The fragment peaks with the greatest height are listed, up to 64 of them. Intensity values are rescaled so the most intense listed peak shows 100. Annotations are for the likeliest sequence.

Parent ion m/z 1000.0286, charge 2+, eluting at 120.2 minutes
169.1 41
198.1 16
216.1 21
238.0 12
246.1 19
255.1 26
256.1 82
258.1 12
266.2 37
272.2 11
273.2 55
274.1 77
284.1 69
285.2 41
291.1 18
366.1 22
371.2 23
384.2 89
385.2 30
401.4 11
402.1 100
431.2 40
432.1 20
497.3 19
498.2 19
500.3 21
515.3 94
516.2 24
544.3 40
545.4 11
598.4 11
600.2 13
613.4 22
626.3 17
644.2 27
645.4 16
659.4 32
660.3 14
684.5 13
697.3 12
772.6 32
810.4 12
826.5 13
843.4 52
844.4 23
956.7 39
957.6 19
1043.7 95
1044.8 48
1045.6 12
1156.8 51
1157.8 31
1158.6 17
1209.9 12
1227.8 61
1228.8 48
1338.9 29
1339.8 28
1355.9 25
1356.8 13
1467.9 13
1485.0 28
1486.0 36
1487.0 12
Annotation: 284.1 (y2) | 431.2 (y3) | 544.3 (y4) | 659.4 (y5) | 956.7 (y8) | 1043.7 (y9) | 1156.8 (y10) | 1227.8 (y11) | 1355.9 (y12) | 1485.0 (y13) | 274.1 (b3) | 402.1 (b4) | 515.3 (b5) | 644.2 (b6) | 843.4 (b8) | 266.2 (y2-H2O) | 1338.9 (y12-NH3) | 1467.9 (y13-NH3) | 169.1 (b2-H2O) | 256.1 (b3-H2O) | 384.2 (b4-H2O) | 497.3 (b5-H2O) | 498.2 (b5-NH3) | 626.3 (b6-H2O) | 826.5 (b8-NH3) | 246.1 (a3) | 772.6 (y6 or b7) | 1209.9 (y11-H2O or b12-H2O) | 516.2 (b5 iso1) | 545.4 (y4 iso1) | 660.3 (y5 iso1) | 844.4 (b8 iso1) | 957.6 (y8 iso1) | 1044.8 (y9 iso1) | 1157.8 (y10 iso1) | 1228.8 (y11 iso1) | 1339.8 (y12-NH3 iso1) | 1356.8 (y12 iso1)
Best match: (ac)-SGSQLEQAISALIDLFHK - confident
Error: +0.2 ppm; Explained intensity: 75%; Backbone bonds with an ion: 12 of 17; Precursor neutral mass: 1998.043 Da; Order not shown by the fragments: S1-S3, A11-I13, H17-K18

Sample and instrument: Cleaved with trypsin. Acquired with HCD fragmentation. Expect fragment mass errors of up to 0.5 m/z.